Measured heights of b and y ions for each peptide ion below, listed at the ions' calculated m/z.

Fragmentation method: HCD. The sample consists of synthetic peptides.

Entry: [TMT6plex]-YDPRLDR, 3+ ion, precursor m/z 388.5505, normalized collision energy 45
175.119=100 <y1>|280.169=8 <y4 2+>|290.146=13 <y2>|328.696=31 <y5 2+>|386.209=13 <y6 2+>|
393.234=28 <b1>|403.230=35 <y3>|508.260=45 <b2>

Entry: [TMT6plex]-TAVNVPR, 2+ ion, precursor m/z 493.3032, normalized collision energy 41
175.119=21 <y1>|272.172=26 <y2>|331.218=13 <b1>|371.240=5 <y3>|402.255=33 <b2>|
485.283=7 <y4>|501.323=44 <b3>|584.352=7 <y5>|615.366=100 <b4>|655.389=13 <y6>|
714.435=14 <b5>

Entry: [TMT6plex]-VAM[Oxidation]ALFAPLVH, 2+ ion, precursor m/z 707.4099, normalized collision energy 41
156.077=100 <y1>|255.145=19 <y2>|329.239=14 <b1>|368.229=1 <y3>|400.276=14 <b2>|
465.282=6 <y4>|547.311=11 <b3>|618.348=30 <b4>|731.432=25 <b5>|878.501=10 <b6>|
949.538=9 <b7>

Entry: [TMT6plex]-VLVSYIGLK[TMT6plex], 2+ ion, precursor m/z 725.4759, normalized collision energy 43
329.239=100 <b1>|330.236=8 <y4 2+>|376.276=50 <y1>|442.323=87 <b2>|489.360=15 <y2>|
541.391=41 <b3>|546.381=61 <y3>|628.423=36 <b4>|659.465=23 <y4>|791.486=16 <b5>|
822.529=11 <y5>|904.570=10 <b6>|909.561=22 <y6>|961.592=11 <b7>|1008.629=9 <y7>|
1074.676=3 <b8>|1121.713=10 <y8>

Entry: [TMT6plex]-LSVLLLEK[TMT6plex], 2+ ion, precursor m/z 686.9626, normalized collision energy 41
343.254=57 <b1>|376.276=64 <y1>|430.286=85 <b2>|505.318=49 <y2>|529.355=81 <b3>|
618.402=55 <y3>|642.439=100 <b4>|731.486=43 <y4>|755.523=64 <b5>|844.570=36 <y5>|
868.607=24 <b6>|943.639=12 <y6>|997.649=17 <b7>|1030.671=28 <y7>

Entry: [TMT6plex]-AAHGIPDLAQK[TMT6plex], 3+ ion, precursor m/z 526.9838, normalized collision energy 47
255.155=97 <b3 2+>|283.666=49 <b4 2+>|301.207=41 <b1>|340.208=3 <b5 2+>|372.244=100 <b2>|
376.276=47 <y1>|446.248=1 <b7 2+>|504.334=27 <y2>|509.303=29 <b3>|566.325=58 <b4>|
575.371=26 <y3>|679.409=4 <b5>|688.456=8 <y4>|803.482=5 <y5>|900.535=3 <y6>

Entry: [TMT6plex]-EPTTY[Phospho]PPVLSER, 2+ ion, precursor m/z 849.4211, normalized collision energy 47
175.119=79 <y1>|304.162=11 <y2>|359.213=100 <b1>|391.194=18 <y3>|456.266=8 <b2>|
504.278=22 <y4>|557.313=16 <b3>|603.346=5 <y5>|658.361=26 <b4>|700.399=13 <y6>|
797.452=35 <y7>|901.391=18 <b5>

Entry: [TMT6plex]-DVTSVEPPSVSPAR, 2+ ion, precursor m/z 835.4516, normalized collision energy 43
175.119=30 <y1>|246.156=2 <y2>|343.209=17 <y3>|345.197=100 <b1>|357.201=1 <y7 2+>|
430.241=10 <y4>|444.266=25 <b2>|529.309=4 <y5>|545.313=23 <b3>|616.341=4 <y6>|
632.345=38 <b4>|713.394=15 <y7>|731.414=17 <b5>|810.447=76 <y8>|860.456=29 <b6>|
939.489=3 <y9>|957.509=2 <b7>|1038.558=2 <y10>|1125.590=4 <y11>|1226.638=4 <y12>|
1325.706=6 <y13>

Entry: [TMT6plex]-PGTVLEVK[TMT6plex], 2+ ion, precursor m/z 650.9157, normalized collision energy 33
376.276=100 <y1>|384.244=23 <b2>|475.344=76 <y2>|485.292=51 <b3>|584.361=67 <b4>|
604.387=52 <y3>|697.445=40 <b5>|717.471=67 <y4>|816.539=33 <y5>|826.487=72 <b6>|
917.587=14 <y6>|925.556=37 <b7>|974.608=16 <y7>

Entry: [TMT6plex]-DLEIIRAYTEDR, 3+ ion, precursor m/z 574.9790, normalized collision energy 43
175.119=100 <y1>|290.146=47 <y2>|345.197=27 <b1>|419.188=4 <y3>|458.281=23 <b2>|
485.300=9 <b6 2+>|520.236=10 <y4>|520.819=3 <b7 2+>|568.807=7 <y9 2+>|587.324=68 <b3>|
602.350=6 <b8 2+>|652.874=4 <b9 2+>|683.299=8 <y5>|689.870=14 <y11 2+>|700.408=28 <b4>|
717.396=6 <b10 2+>|754.337=16 <y6>|774.909=10 <b11 2+>|813.492=5 <b5>